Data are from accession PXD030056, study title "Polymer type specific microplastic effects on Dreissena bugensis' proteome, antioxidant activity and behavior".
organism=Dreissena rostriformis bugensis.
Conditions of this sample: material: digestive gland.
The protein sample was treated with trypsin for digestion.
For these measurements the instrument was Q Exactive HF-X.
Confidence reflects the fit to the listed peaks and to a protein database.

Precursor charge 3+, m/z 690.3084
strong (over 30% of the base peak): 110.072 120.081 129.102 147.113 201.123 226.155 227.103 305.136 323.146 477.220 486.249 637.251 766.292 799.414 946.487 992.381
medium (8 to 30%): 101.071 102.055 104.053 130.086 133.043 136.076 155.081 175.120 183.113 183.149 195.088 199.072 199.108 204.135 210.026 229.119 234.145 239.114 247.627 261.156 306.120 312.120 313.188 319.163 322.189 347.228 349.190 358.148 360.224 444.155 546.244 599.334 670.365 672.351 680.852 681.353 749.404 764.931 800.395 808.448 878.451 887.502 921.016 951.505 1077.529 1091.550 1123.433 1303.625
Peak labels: 147.113 (y1 +K); 349.190 (y3 +AM); 486.249 (y4 +H); 599.334 (y5 +L); 670.365 (y6 +A); 799.414 (y7 +E); 946.487 (y8 +F); 1077.529 (y9 +M); 1303.625 (y11 +PE); 195.088 (b2 +HG); 323.146 (b3 +Q); 477.220 (b5 +PG); 239.114 (b5++); 637.251 (b6 +C[+57.0215]); 766.292 (b7 +E); 992.381 (b9 +PE); 1123.433 (b10 +M); 129.102 (y1-H2O); 130.086 (y1-NH3); 305.136 (b3-H2O); 306.120 (b3-NH3); 155.081 (internal PG); 199.108 (internal EP-CO); 227.103 (internal EP); 322.189 (internal ALH); 444.155 (internal PGC[+57.0215]E); 101.071 (Q immonium); 102.055 (E immonium); 104.053 (M immonium); 110.072 (H immonium); 120.081 (F immonium); 133.043 (C(cam) immonium)
Assignment: HGQPGC[+57.0215]EPEMFEALHAMK (99%)
Formula: C88H133N25O27S3
Mass error: +3.3 ppm
Intensity explained: 63%
Bond coverage: 13 of 17
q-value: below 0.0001
Order not fixed by the main ion series: H1-G2, P4-G5, P8-E9, A16-M17